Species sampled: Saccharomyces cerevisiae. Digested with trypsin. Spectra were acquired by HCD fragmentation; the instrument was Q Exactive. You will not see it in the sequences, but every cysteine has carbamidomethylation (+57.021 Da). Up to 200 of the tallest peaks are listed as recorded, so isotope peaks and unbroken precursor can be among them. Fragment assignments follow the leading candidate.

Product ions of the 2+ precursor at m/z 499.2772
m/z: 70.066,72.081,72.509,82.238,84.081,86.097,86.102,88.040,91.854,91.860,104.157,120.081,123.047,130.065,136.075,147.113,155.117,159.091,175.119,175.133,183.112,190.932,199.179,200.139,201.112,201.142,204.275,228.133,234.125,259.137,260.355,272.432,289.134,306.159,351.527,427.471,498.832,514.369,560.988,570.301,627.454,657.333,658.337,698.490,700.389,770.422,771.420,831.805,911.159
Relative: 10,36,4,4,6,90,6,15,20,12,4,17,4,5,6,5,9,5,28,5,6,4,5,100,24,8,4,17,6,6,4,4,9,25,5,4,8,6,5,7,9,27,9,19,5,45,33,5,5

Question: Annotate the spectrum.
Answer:
m/z 175.119: y1
m/z 570.301: y4
m/z 657.333: y5
m/z 770.422: y6
m/z 228.133: b2
m/z 259.137: y2-NH3
m/z 200.139: a2
m/z 86.097: immonium L/I
m/z 120.081: immonium F
m/z 201.142: a2 M+1
m/z 658.337: y5 M+1
m/z 771.420: y6 M+1

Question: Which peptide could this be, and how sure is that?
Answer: NILSFFTR
Conf.: probable, 95%

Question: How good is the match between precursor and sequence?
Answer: The error is +0.6 ppm, given a calculated m/z of 499.2769.

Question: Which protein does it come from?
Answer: DNA polymerase eta (RAD30, Q04049), residues 623 to 630.

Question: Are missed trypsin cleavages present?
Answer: Count: 0.

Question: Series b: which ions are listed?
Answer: b2.